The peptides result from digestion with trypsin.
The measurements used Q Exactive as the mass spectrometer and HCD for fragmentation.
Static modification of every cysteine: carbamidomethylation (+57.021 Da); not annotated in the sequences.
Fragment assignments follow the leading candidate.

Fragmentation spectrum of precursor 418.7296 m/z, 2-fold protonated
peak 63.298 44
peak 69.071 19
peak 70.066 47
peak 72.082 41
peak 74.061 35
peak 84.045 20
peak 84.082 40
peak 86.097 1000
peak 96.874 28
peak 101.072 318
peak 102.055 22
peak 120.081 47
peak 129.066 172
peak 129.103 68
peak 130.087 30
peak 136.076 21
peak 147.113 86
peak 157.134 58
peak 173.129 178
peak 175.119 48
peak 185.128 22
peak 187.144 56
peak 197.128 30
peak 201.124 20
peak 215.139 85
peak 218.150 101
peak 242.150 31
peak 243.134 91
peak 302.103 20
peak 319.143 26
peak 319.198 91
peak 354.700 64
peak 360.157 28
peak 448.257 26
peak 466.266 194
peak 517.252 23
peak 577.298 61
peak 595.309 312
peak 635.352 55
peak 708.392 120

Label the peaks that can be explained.
y1: 147.113
y2: 218.150
y3: 319.198
y4: 466.266
y5: 595.309
y6: 708.392
y6^2+: 354.700
b2: 129.066
b3: 242.150
y1-H2O: 129.103
y1-NH3: 130.087
y2-NH3: 201.124
y4-H2O: 448.257
y5-H2O: 577.298
a2: 101.072
int(AI-CO): 157.134
int(AI): 185.128
int(IE-CO): 215.139
int(IE): 243.134
T immonium: 74.061
E-H2O immonium: 84.045
K-NH3 immonium: 84.082
L/I immonium: 86.097
E immonium: 102.055
F immonium: 120.081

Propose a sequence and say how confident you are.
{"GAIEFTAK": "very strong"}

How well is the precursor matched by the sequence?
Error +0.8 ppm vs. calculated m/z 418.7293.

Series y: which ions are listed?
y1, y2, y3, y4, y5 and y6.

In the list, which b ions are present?
b2 and b3.

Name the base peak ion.
mz=86.097; ion=L/I immonium; description=the immonium ion of leucine or isoleucine